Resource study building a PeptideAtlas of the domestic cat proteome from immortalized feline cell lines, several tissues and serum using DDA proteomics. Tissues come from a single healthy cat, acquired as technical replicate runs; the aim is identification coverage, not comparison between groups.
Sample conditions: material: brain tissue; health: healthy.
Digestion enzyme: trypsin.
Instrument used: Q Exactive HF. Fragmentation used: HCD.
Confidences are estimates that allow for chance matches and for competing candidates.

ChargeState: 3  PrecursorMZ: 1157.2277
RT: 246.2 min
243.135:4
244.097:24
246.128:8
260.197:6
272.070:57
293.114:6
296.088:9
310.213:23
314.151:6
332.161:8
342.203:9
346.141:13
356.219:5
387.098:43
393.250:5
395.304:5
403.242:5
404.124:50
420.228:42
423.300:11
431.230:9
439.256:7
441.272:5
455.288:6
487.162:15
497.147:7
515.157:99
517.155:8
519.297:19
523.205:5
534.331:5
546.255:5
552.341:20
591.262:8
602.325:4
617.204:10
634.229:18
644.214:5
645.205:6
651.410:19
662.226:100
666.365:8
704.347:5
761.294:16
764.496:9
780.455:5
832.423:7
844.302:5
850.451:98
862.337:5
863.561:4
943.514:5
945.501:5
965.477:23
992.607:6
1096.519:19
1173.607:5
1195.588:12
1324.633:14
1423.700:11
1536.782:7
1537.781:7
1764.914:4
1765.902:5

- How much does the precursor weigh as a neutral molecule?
  3468.661 Da, found by subtracting 1.00728 from the m/z and multiplying the difference by 3.

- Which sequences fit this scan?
  [-17.0265]-QC[+57.0215]DQFVTEYEPVLIEVLVEVMDPSFVC[+57.0215]LK
Estimated confidence: very strong

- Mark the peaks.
  260.197 = y2, 420.228 = y3, 519.297 = y4, 666.365 = y5, 850.451 = y7, 965.477 = y8, 1096.519 = y9, 1195.588 = y10, 1324.633 = y11, 1423.700 = y12, 1536.782 = y13, 272.070 = b2, 387.098 = b3, 515.157 = b4, 662.226 = b5, 761.294 = b6, 862.337 = b7, 497.147 = b4-H2O, 644.214 = b5-H2O, 645.205 = b5-NH3, 487.162 = a4, 634.229 = a5, 243.135 = internal IE, 293.114 = internal EY, 310.213 = internal PVL, 314.151 = internal PSF-H2O, 332.161 = internal PSF, 342.203 = internal IEV, 356.219 = internal LIE, 404.124 = internal C[+57.0215]DQ, 423.300 = internal PVLI, 431.230 = internal PSFV, 439.256 = internal EPVL, 441.272 = internal EVLV, 455.288 = internal VLIE, 523.205 = internal TEYE, 552.341 = internal PVLIE, 591.262 = internal PSFVC[+57.0215], 651.410 = internal PVLIEV, 704.347 = internal PSFVC[+57.0215]L, 1537.781 = y13 M+1

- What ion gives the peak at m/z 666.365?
  m/z 666.365 corresponds to y5, i.e. the last 5 residues (FVCLK), charge 1+.

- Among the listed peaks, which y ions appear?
  y2, y3, y4, y5, y7, y8, y9, y10, y11, y12 and y13.

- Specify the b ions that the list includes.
  b2, b3, b4, b5, b6 and b7.